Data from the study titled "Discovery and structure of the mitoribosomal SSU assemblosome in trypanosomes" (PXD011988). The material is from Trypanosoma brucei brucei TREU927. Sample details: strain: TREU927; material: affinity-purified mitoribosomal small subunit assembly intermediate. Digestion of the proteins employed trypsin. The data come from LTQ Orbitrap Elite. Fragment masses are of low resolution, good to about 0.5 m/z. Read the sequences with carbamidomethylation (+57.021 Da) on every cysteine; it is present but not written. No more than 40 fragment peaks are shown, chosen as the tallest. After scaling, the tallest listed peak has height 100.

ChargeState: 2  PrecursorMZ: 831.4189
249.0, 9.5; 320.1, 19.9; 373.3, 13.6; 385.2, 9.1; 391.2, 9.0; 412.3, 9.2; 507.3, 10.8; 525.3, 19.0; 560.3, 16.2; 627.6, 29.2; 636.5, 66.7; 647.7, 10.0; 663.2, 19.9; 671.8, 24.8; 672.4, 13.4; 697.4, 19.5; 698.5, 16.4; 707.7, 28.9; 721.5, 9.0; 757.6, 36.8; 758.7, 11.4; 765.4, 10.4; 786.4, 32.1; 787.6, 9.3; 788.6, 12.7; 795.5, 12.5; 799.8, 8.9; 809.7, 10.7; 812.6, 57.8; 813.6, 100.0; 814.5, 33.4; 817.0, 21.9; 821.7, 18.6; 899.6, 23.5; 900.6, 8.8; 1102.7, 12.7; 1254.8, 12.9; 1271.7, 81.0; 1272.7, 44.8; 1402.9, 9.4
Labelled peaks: 249.0 b2, 320.1 b3, 373.3 b4-H2O, 391.2 b4, 560.3 y5, 627.6 y11-H2O++, 636.5 y11++, 671.8 y12++, 697.4 y6, 707.7 y13++, 795.5 y7-NH3, 812.6 y7, 899.6 y8, 900.6 y8 M+1, 1102.7 b10, 1271.7 y11, 1272.7 y11 M+1
Proposed peptides: {"TFAAPFQSN(+0.98)HSLVNK": "90%"}
Modified residues: deamidation on N9
Mass error: +1.4 ppm
Bond coverage: 7 of 14
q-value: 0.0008
Precursor neutral mass: 1660.823 Da
Order not fixed by the main ion series: T1-F2, P5-Q7, S11-K15